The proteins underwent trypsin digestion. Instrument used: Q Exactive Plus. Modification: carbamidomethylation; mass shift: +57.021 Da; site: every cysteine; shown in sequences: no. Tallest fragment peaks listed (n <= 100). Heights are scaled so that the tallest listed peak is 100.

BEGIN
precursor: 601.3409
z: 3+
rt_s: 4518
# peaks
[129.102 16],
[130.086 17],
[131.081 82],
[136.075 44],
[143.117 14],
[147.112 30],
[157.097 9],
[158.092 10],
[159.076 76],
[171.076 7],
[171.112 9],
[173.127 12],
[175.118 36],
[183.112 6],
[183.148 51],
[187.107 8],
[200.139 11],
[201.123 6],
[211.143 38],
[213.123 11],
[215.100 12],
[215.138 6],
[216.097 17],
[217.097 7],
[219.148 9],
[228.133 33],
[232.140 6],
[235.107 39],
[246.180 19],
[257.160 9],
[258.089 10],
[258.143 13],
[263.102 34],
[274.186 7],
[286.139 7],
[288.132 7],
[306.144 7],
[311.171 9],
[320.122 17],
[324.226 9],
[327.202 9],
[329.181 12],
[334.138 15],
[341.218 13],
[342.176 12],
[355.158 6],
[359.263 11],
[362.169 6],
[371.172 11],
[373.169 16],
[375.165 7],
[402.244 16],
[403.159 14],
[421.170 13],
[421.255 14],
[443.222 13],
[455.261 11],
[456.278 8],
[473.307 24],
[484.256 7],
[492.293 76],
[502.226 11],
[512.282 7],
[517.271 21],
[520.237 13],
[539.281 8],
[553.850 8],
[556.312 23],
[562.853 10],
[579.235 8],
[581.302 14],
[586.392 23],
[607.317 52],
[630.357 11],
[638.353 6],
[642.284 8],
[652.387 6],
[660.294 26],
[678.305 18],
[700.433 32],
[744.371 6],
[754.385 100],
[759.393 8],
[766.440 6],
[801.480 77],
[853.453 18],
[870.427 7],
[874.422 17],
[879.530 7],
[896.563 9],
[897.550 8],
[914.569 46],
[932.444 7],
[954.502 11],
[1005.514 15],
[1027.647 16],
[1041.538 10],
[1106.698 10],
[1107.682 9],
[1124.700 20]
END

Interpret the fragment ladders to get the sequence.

Neutral mass 1801.001 Da (precursor m/z 601.3409, 3+).

Here is the y series, read from the C-terminus and starting from water plus a proton (19.018):
y1 147.112: +128.094 = K
y2 246.180: +99.068 = V
y3 359.263: +113.083 = L/I
y4 473.307: +114.044 = N
y5 586.392: +113.085 = L/I
y6 700.433: +114.041 = N
y7 801.480: +101.047 = T
y8 914.569: +113.089 = L/I
y9 1027.647: +113.078 = L/I
y10 1124.700: +97.053 = P
Last y ion to whole peptide (MH+): 677.31 = an unresolved gap

b ladder, read from the N-terminal end, beginning with a proton (1.007):
b2 159.076: +158.069 = possibly A + S, or G + T
b3 258.143: +99.067 = V
b4 373.169: +115.026 = D
b5 520.237: +147.068 = F
b7 678.305: +158.068 = possibly A + S, or G + T

What the steps support is (158.069 Da)VDF(158.068 Da)PLLTNLNLVK; they leave the rest open. Read L as L or I.

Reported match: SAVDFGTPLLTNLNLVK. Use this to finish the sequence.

Gap 158.069 -> SA (158.069)
Gap 158.068 -> GT (158.069)
Its calculated mass is 1800.999 Da, and the precursor gives 1801.001.

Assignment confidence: near certain
Explained peaks: 131.081 a2; 801.480 y7; 159.076 b2; 914.569 y8; 700.433 y6; 147.112 y1; 660.294 b7-H2O; 473.307 y4; 586.392 y5; 1124.700 y10; 246.180 y2; 678.305 b7; 130.086 y1-NH3; 320.122 internal DFG; 373.169 b4; 129.102 y1-H2O; 1027.647 y9; 341.218 internal LNL; 443.222 internal TNLN; 258.143 b3; 520.237 b5; 421.170 internal DFGT; 329.181 internal LTN; 342.176 internal NLN; 359.263 y3; 502.226 b5-H2O; 455.261 internal NLNL; 1106.698 y10-H2O; 562.853 y10++; 327.202 internal NLV; 311.171 internal LTN-H2O; 1107.682 y10-NH3; 324.226 internal PLL; 456.278 y4-NH3; 553.850 y10-H2O++; 306.144 internal FGT; 288.132 internal FGT-H2O; 870.427 b9-H2O; 286.139 internal AVD; 362.169 internal VDF; 355.158 b4-H2O